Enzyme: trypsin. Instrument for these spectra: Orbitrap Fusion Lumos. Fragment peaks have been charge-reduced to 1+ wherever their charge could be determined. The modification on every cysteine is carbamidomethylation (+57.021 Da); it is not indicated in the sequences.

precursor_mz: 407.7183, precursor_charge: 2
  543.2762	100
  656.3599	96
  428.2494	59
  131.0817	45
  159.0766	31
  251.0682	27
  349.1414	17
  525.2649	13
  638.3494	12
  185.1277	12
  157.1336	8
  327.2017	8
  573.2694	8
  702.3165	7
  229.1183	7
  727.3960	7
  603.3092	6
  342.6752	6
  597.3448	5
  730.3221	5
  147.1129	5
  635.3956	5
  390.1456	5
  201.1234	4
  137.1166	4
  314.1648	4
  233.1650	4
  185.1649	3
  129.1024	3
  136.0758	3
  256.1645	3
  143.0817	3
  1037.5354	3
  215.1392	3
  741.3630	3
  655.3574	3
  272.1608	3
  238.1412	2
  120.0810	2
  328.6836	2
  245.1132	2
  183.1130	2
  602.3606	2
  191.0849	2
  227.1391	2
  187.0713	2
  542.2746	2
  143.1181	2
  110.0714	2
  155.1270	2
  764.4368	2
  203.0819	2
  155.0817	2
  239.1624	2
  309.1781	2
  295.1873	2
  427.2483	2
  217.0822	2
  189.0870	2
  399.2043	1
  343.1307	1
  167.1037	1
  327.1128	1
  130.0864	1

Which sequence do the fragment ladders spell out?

The uncharged mass of the precursor at m/z 407.7183 (2+) is 813.422 Da.

y-ion series, C-terminus onward, starting at 19.018 (water plus a proton):
y1 185.1277: +166.1099 = R(+10.01)
y2 256.1645: +71.0368 = A
y3 327.2017: +71.0372 = A
y4 428.2494: +101.0477 = T
y5 543.2762: +115.0268 = D
y6 656.3599: +113.0837 = L/I
y7 727.3960: +71.0361 = A
Difference between MH+ and the last y ion: 87.03 = S

b series, N-terminal end first, starting from the mass of a proton (1.007):
b2 159.0766: +158.0693 = maybe A + S, or G + T; order not shown
b3 272.1608: +113.0842 = L/I

Matched peptide: SALDTAAR[Label:13C(6)15N(4)]. Calculated mass: 813.422 Da. Note that the steps do not separate L from I.

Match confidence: 99%
Assigned peaks: a2 = 131.08 | int(AA) = 143.08 | b2 = 159.08 | y1 = 185.13 | int(DT-CO) = 189.09 | int(LD-CO) = 201.12 | int(DT) = 217.08 | int(LD) = 229.12 | y2 = 256.16 | b3 = 272.16 | y3 = 327.20 | y6++ = 328.68 | precursor-NH3++ = 399.20 | y4 = 428.25 | y5-H2O = 525.26 | y5 = 543.28 | y6-H2O = 638.35 | y6 = 656.36 | y7 = 727.40